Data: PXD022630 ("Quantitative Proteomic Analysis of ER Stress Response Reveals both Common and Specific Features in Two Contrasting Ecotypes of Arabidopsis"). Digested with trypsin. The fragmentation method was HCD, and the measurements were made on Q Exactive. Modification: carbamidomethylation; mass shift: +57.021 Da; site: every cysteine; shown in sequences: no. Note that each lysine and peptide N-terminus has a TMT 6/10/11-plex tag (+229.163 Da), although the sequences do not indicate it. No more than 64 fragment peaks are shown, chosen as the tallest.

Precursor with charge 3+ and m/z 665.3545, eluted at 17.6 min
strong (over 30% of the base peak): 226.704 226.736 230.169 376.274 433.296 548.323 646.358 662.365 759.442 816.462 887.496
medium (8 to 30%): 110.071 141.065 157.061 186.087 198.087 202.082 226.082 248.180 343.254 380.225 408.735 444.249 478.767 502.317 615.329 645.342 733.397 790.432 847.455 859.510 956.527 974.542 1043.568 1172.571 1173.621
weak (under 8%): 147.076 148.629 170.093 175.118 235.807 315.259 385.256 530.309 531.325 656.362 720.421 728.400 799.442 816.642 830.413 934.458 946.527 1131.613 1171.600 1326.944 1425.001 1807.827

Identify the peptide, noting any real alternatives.
1. LTSDLGASSSGGANNGK (firm)

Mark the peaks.
376.274: y_1
433.296: y_2
343.254: b_1
646.358: b_4
759.442: b_5
816.462: b_6
887.496: b_7
530.309: y_3-NH3
956.527: b_8-H2O
315.259: a_1
859.510: a_7
186.087: int. AN
202.082: int. SGG
230.169: whole tag

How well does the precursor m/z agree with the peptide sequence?
Theoretical m/z 665.3567; mass error -3.3 ppm.

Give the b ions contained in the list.
b1, b4, b5, b6 and b7.

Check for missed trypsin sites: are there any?
No missed sites.

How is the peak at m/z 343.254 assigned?
m/z 343.254 is due to b_1, that is, the first residue (L), charge 1+.